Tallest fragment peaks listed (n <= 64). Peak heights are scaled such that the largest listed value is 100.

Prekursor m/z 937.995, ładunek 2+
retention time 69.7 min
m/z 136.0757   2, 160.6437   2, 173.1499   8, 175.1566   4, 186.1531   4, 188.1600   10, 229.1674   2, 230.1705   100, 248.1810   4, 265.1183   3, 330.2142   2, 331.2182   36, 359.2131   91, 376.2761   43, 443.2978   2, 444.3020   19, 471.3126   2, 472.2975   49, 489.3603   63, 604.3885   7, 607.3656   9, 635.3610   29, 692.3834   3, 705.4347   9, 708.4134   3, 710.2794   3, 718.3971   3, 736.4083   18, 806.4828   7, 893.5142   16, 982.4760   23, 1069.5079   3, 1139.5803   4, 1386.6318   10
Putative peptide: (tmt)-EIYTMDSTTDIK(tmt) (confidence 0.99)
Modifications: a TMT 6/10/11-plex tag on the N-terminus and a TMT 6/10/11-plex tag on K12; Chemical formula: C76[13C]8H137N15[15N]2O28S; Monoisotopic mass: 1873.9749 Da; Share of listed intensity explained: 92%; Bond coverage: 10 of 11; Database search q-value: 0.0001; Species: Mus musculus; Neutral mass: 1873.975 Da; Order taken from the database: M5-D6
Fragment annotation:
m/z 136.0757   2 = immonium Y, 160.6437   2 = ?, 173.1499   8 = ?, 175.1566   4 = ?, 186.1531   4 = ?, 188.1600   10 = ?, 229.1674   2 = ?, 230.1705   100 = whole tag, 248.1810   4 = ?, 265.1183   3 = int(YT), 330.2142   2 = ?, 331.2182   36 = a_1, 359.2131   91 = b_1, 376.2761   43 = y_1, 443.2978   2 = ?, 444.3020   19 = a_2, 471.3126   2 = ?, 472.2975   49 = b_2, 489.3603   63 = y_2, 604.3885   7 = y_3, 607.3656   9 = a_3, 635.3610   29 = b_3, 692.3834   3 = ?, 705.4347   9 = y_4, 708.4134   3 = a_4, 710.2794   3 = ?, 718.3971   3 = b_4-H2O, 736.4083   18 = b_4, 806.4828   7 = y_5, 893.5142   16 = y_6, 982.4760   23 = b_6, 1069.5079   3 = b_7, 1139.5803   4 = y_8, 1386.6318   10 = b_10

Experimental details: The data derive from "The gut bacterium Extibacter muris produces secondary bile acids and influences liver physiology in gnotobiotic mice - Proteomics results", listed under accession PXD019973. The sample was prepared from Mus musculus. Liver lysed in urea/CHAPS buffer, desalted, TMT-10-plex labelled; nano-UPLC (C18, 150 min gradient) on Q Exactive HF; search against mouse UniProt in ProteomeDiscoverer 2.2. Recorded for this sample: material: liver. For digestion, trypsin was used. What were the spectra measured on? Q Exactive HF.